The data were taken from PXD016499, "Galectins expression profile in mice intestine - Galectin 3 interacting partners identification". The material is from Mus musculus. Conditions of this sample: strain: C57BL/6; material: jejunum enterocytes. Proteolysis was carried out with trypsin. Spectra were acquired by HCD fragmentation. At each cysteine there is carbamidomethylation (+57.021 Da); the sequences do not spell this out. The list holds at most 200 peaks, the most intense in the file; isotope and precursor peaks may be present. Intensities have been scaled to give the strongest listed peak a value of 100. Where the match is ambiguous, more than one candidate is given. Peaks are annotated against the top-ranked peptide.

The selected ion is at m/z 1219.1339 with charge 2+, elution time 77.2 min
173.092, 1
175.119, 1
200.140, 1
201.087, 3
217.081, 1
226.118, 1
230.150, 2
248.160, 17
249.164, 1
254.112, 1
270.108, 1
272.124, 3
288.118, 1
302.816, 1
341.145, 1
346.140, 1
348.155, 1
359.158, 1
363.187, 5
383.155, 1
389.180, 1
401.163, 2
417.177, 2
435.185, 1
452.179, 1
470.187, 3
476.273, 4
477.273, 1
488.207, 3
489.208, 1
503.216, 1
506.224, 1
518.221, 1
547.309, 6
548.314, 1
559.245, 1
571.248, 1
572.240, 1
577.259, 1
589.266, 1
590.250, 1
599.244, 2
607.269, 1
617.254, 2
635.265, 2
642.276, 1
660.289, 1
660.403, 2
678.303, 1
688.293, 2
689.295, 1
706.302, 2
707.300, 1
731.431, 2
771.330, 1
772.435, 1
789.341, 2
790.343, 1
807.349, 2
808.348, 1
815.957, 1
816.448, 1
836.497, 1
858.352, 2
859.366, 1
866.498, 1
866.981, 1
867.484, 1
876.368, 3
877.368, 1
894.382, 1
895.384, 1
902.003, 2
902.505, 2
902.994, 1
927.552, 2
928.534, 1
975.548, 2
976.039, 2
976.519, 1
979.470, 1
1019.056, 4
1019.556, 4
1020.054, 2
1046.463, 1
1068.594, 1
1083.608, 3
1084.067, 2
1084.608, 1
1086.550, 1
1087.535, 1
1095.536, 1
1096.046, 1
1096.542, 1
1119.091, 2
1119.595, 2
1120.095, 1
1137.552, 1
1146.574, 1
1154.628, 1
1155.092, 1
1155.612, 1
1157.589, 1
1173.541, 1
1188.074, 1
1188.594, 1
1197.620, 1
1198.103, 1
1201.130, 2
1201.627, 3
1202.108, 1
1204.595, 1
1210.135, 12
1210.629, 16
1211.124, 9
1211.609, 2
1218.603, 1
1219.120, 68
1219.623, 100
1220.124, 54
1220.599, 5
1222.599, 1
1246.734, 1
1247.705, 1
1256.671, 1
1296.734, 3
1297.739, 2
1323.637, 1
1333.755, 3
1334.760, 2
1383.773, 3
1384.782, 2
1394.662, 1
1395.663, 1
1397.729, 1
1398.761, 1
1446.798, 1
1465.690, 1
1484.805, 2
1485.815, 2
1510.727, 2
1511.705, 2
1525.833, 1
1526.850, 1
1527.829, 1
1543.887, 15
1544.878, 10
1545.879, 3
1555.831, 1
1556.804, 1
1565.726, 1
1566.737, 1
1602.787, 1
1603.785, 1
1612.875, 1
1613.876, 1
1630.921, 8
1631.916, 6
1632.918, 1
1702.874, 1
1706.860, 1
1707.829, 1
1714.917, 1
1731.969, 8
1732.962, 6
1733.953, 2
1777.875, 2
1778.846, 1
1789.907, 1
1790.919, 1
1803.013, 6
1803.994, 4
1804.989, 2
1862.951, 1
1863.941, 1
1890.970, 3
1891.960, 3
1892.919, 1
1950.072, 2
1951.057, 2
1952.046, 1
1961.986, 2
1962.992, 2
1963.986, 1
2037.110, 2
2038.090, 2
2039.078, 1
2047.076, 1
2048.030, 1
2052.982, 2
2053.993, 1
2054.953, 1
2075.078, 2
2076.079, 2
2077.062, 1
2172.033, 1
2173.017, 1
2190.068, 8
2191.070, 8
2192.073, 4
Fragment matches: y2+ at 248.160, y3+ at 363.187, y4+ at 476.273, y5+ at 547.309, y6+ at 660.403, y7+ at 731.431, y9+ at 927.552, y11+ at 1246.734, y12+ at 1333.755, y14+ at 1543.887, y14++ at 772.435, y15+ at 1630.921, y15++ at 815.957, y16+ at 1731.969, y16++ at 866.498, y17+ at 1803.013, y17++ at 902.003, y18+ at 1950.072, y18++ at 975.548, y19+ at 2037.110, y19++ at 1019.056, y21++ at 1119.091, y22++ at 1154.628, b2+ at 201.087, b3+ at 272.124, b4+ at 401.163, b5+ at 488.207, b6+ at 635.265, b7+ at 706.302, b8+ at 807.349, b9+ at 894.382, b14+ at 1510.727, b16+ at 1706.860, b17+ at 1777.875, b18+ at 1890.970, b19+ at 1961.986, b20+ at 2075.078, b21+ at 2190.068, b21++ at 1095.536, y2-H2O+ at 230.150, y14-NH3+ at 1526.850, y15-H2O+ at 1612.875, y16-NH3+ at 1714.917, b3-H2O+ at 254.112, b4-H2O+ at 383.155, b5-H2O+ at 470.187, b6-H2O+ at 617.254, b7-H2O+ at 688.293, b8-H2O+ at 789.341, b9-H2O+ at 876.368, b12-H2O+ at 1173.541, b21-H2O++ at 1086.550, b22-NH3++ at 1137.552, a2+ at 173.092, a6+ at 607.269, a20+ at 2047.076, prec-H2O++ at 1210.135, internal ES at 217.081, internal AES-H2O at 270.108, internal AES at 288.118, internal AAES at 359.158, internal AESF at 435.185, y2+ isotope at 249.164, y4+ isotope at 477.273, b5+ isotope at 489.208, y5+ isotope at 548.314, b7-H2O+ isotope at 689.295, b7+ isotope at 707.300, b8-H2O+ isotope at 790.343, b8+ isotope at 808.348, b9-H2O+ isotope at 877.368, b9+ isotope at 895.384, y17++ isotope at 902.505, y19++ isotope at 1019.556, y19++ 2nd isotope at 1020.054, b21++ isotope at 1096.046, b21++ 2nd isotope at 1096.542, y21++ isotope at 1119.595, y21++ 2nd isotope at 1120.095, prec-H2O++ isotope at 1210.629, prec-H2O++ 2nd isotope at 1211.124, y12+ isotope at 1334.760, y14+ isotope at 1544.878, y14+ 2nd isotope at 1545.879, y15-H2O+ isotope at 1613.876, y15+ isotope at 1631.916, y15+ 2nd isotope at 1632.918, y16+ isotope at 1732.962, y16+ 2nd isotope at 1733.953, b18+ isotope at 1891.960, b19+ isotope at 1962.992, b19+ 2nd isotope at 1963.986, b20+ isotope at 2076.079, b21+ isotope at 2191.070, b21+ 2nd isotope at 2192.073
Proposed sequence: EAAESFATSPLSYRPVAIALDTK (prob. 0.99)
Modified residues: none
Calculated mass: 2436.2537 Da
Precursor mass error: -0.2 ppm
Intensity explained: 45%
Bonds covered: 18 of 22
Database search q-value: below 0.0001
Protein match: Pyruvate kinase PKLR (Pklr, P53657)
Neutral mass: 2436.253 Da
Residues whose order the peaks leave open: P10-L11, Y13-R14, P15-V16, T22-K23